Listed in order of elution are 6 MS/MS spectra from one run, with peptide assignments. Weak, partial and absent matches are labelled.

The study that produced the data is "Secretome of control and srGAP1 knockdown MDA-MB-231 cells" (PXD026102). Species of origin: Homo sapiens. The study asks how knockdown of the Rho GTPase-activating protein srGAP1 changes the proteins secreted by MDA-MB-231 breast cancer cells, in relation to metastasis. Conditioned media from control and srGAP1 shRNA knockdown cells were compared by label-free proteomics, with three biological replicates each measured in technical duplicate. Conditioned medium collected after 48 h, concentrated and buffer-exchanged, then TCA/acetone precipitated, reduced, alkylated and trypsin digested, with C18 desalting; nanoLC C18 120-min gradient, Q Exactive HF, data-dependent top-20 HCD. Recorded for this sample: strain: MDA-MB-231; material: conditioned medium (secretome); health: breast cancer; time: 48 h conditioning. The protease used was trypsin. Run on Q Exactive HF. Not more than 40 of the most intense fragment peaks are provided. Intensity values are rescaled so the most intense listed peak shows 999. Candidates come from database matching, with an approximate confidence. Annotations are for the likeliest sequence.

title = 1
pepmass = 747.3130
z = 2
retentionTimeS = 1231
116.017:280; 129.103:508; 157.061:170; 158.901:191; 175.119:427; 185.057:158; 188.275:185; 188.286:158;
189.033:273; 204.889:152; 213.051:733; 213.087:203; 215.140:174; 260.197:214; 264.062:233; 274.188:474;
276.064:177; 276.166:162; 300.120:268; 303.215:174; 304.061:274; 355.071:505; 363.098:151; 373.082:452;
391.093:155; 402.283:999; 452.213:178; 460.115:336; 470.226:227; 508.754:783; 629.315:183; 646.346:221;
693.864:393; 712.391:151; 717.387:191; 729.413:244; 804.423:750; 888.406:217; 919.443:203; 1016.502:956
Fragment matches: 129.103 y1-H2O, 189.033 b1, 213.087 internal PD, 276.064 a2, 300.120 internal SPD, 303.215 y2, 304.061 b2, 363.098 a3, 373.082 b3-H2O, 391.093 b3, 402.283 y3, 460.115 b4-H2O, 508.754 y9²⁺, 646.346 y5, 717.387 y6, 804.423 y7, 919.443 y8, 1016.502 y9
Peptide call: (+27.99)-C(+57.02)DSSPDSAEDVRK
Match confidence: probable, 90%
Modifications: formylation on the N-terminus and carbamidomethylation on C1; Share of listed intensity explained: 55%

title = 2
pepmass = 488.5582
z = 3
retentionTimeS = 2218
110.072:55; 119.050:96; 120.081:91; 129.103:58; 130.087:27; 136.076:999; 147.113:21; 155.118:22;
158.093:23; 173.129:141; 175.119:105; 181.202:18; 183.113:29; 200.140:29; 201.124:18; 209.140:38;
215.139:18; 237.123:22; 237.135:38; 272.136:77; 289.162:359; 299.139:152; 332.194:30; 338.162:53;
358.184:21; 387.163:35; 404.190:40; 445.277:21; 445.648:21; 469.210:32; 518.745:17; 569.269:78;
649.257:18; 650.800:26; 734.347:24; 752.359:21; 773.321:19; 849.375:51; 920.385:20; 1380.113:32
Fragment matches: 120.081 immonium F, 136.076 immonium Y, 158.093 y1-NH3, 173.129 internal TV-CO, 175.119 y1, 183.113 internal TV-H2O, 201.124 internal TV, 272.136 y2-NH3, 289.162 y2, 299.139 a2, 338.162 y5²⁺, 387.163 y3-NH3, 404.190 y3, 469.210 y7²⁺, 518.745 y8²⁺, 569.269 y9²⁺, 650.800 y10²⁺, 773.321 y6-NH3, 920.385 y7-NH3
Peptide call: YYTVFDRDN(+0.98)NR
Match confidence: secure, 99%
Modifications: deamidation on N9; Share of listed intensity explained: 77%

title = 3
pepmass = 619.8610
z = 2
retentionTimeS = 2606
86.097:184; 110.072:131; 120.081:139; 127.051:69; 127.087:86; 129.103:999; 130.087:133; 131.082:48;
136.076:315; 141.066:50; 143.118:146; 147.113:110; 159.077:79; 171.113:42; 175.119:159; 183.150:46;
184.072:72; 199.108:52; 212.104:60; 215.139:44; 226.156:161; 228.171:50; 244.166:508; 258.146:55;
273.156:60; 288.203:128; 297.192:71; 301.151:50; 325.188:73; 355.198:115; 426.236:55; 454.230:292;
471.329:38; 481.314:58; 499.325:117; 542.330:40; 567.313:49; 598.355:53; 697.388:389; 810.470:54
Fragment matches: 86.097 immonium L/I, 129.103 y1-H2O, 130.087 y1-NH3, 147.113 y1, 184.072 b2-H2O, 212.104 internal PGG, 226.156 y2-H2O, 244.166 y2, 273.156 a3, 301.151 b3, 325.188 internal LPGG, 355.198 y3-H2O, 454.230 internal PGGLE, 542.330 b5, 697.388 y7, 810.470 y8
Peptide call: (+43.01)-TGVKLPGGLEPK
Match confidence: outside chance, 35%

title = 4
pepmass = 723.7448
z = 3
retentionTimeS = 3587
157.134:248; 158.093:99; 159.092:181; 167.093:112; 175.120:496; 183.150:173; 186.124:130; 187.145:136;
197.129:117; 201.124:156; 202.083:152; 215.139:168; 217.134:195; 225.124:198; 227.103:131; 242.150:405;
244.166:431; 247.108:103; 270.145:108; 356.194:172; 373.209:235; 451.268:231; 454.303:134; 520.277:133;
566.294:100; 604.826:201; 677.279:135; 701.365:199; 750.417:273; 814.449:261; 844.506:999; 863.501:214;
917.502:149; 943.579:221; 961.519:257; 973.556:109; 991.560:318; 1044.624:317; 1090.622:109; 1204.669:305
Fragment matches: 158.093 y1-NH3, 175.120 y1, 270.145 b2-NH3, 604.826 b10-H2O²⁺, 844.506 y7, 943.579 y8, 1044.624 y9
Peptide call: K(+57.02)TLQALEFHTVPFQLLAR
Match confidence: outside chance, 20%
Also possible: (+57.02)-KTLQALEFHTVPFQLLAR (outside chance, 15%)
Too few site-determining ions to place the modification firmly.

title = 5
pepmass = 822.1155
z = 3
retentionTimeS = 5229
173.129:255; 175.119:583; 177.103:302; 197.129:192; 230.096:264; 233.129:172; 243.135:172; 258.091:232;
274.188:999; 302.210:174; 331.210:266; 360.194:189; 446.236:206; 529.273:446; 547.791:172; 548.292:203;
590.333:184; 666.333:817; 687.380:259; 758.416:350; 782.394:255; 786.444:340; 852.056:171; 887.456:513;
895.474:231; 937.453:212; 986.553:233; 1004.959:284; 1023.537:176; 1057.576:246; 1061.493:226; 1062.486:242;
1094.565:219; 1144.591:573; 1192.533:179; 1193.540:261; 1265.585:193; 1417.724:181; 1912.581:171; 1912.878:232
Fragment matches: 175.119 y1, 177.103 a2, 243.135 internal IE, 274.188 y2, 446.236 y4, 547.791 b10²⁺, 548.292 b10²⁺ 13C, 687.380 y6, 758.416 y7, 782.394 b7, 887.456 y8, 895.474 b8, 1023.537 b9, 1057.576 y10, 1094.565 b10, 1144.591 y11
Peptide call: FGAQLAH(+57.02)IQALISGIEAQLGDVR
Match confidence: uncertain, 45%
Also possible: (+57.02)-FGAQLAHIQALISGIEAQLGDVR (outside chance, 25%)
Too few site-determining ions to place the modification firmly.

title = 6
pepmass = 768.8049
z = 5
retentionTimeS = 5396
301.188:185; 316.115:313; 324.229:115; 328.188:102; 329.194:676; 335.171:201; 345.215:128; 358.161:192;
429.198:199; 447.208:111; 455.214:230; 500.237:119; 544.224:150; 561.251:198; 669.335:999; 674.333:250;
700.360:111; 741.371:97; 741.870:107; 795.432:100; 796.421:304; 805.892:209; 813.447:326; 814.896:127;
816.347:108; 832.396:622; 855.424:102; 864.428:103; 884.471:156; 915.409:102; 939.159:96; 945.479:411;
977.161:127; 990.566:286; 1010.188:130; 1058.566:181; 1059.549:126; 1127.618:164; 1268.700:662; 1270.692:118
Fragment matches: 324.229 internal IPL, 328.188 internal EVV, 329.194 y3, 335.171 y6²⁺, 358.161 internal ELD, 447.208 internal APFM, 455.214 internal PELD, 561.251 internal PFMAN, 669.335 y6, 674.333 internal PFMANI, 700.360 b6, 741.371 b13-H2O²⁺, 741.870 b13-H2O²⁺ 13C, 795.432 b7-H2O, 796.421 b7-NH3, 805.892 b14-H2O²⁺, 813.447 b7, 814.896 b14²⁺, 832.396 y7, 855.424 b15-H2O²⁺, 864.428 b15²⁺, 945.479 y8, 1058.566 y9, 1268.700 y11
Peptide call: QLESNKIPELDMTEVVAPFMANIPLLLYPQDGPR picked at isotope +1
Match confidence: probable, 85%
Modifications: none; Share of listed intensity explained: 72%